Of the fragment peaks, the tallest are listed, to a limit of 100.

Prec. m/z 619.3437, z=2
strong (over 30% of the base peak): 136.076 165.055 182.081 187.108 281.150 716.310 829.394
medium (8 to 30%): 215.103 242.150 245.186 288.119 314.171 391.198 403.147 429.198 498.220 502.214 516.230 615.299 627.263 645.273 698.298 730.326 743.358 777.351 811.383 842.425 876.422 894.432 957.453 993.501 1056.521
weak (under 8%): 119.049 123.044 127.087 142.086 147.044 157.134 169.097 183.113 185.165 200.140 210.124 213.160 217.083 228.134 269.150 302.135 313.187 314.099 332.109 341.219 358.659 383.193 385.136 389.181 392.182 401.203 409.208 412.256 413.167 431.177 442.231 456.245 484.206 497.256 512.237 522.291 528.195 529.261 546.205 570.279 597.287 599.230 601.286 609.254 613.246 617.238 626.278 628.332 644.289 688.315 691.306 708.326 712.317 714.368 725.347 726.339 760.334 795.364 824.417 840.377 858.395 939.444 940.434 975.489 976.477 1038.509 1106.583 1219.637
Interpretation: QHAIEESVVLI 90%
PTMs: none | Calculated monoisotopic mass: 1236.6714 Da | Mass error: +1.2 ppm | Explained intensity: 12% | Cleavages seen: 5 of 10 | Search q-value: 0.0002 | Measured neutral mass: 1236.673 Da | Order not fixed by the main ion series: Q1-E6
Matched peaks:
  876.422 b(8)-H2O
  993.501 b(9)
  894.432 b(8)
  245.186 y(2)
  777.351 b(7)-H2O
  795.364 b(7)
  976.477 b(9)-NH3
  975.489 b(9)-H2O
  708.326 b(6)
  389.181 b(7)-H2O++
  1106.583 b(10)
  691.306 b(6)-NH3
  497.256 b(9)++
Probably co-isolated: DVVDSEALQVY/2 at m/z 619.30, with y(1) 182.081, b(2) 215.103, y(2) 281.150, b(3) 314.171, y(3) 409.208, b(4) 429.198, b(5) 516.230, y(4) 522.291, b(6) 645.273, b(7) 716.310, b(8) 829.394, b(9) 957.453, b(10) 1056.521

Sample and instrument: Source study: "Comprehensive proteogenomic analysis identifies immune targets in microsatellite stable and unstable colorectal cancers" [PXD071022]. Material from Homo sapiens was analysed. The sample: material: primary tumor tissue (colon); clinical group: colorectal adenocarcinoma; extract: HLA class I peptides (W6/32 immunoprecipitation). The samples were not digested with a protease. Run on Orbitrap Ascend.